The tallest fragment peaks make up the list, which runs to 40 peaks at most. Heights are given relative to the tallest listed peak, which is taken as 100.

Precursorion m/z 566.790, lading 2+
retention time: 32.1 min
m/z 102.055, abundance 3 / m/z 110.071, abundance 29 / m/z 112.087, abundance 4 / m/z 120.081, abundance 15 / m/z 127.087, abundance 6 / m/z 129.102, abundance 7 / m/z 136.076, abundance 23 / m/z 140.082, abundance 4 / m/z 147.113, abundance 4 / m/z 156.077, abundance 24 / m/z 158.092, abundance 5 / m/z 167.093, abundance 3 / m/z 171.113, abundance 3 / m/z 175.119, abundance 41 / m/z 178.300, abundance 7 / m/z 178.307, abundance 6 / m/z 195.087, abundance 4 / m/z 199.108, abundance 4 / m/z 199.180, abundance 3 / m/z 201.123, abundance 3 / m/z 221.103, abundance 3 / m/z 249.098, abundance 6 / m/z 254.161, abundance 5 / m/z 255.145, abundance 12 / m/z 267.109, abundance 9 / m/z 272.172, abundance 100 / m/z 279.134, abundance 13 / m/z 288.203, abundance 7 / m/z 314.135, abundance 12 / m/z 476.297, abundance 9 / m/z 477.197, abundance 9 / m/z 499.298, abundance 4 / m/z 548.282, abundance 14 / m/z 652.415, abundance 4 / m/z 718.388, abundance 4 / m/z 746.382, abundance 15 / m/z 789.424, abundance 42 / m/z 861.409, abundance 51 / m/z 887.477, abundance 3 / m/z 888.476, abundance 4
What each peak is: 175.119 (y1), 272.172 (y2), 199.108 (b2), 314.135 (b3), 477.197 (b4), 746.382 (b6), 861.409 (b7), 158.092 (y1-NH3), 254.161 (y2-H2O), 255.145 (y2-NH3), 171.113 (a2), 718.388 (a6), 548.282 (internal-DYLR), 112.087 (R-NH3 immonium), 136.076 (Y immonium)
Top candidate: [Formyl]-GIDYLRDPR
Assignment confidence: 0.80
Next best: none found

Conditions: Taxon: Scylla paramamosain. Digestion enzyme: trypsin. Instrument: Orbitrap Fusion Lumos; fragmentation: HCD.